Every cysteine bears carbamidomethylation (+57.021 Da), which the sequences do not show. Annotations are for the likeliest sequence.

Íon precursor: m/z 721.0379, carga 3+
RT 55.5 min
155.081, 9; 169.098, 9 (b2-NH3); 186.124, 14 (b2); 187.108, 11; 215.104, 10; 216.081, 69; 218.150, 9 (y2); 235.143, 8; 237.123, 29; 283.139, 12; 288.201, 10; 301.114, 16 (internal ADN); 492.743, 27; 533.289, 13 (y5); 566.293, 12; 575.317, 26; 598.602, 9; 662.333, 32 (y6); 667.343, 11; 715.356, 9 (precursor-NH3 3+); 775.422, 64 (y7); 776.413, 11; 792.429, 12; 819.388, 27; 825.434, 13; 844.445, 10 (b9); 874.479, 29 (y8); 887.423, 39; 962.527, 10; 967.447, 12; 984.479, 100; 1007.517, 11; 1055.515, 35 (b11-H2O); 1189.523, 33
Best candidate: GKGITSQTADNDVVIESDLAK (90%)
Mods: none
Mass error: +0.4 ppm
Intensity explained: 32%
Backbone bonds with an ion: 7 of 20
Taxon: Streptococcus mutans
Order not fixed by the main ion series: G1-K2, G3-A9, D10-V13, S17-L19, A20-K21

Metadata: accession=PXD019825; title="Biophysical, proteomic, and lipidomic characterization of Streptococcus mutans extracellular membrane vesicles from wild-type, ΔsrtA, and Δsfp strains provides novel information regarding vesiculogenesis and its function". This sample is of Streptococcus mutans serotype C origin. The sample: material: cytoplasmic membrane; medium: Terleckyj defined medium; genotype: sfp deletion. The sample was digested using trypsin. The mass spectrometer was Q Exactive HF.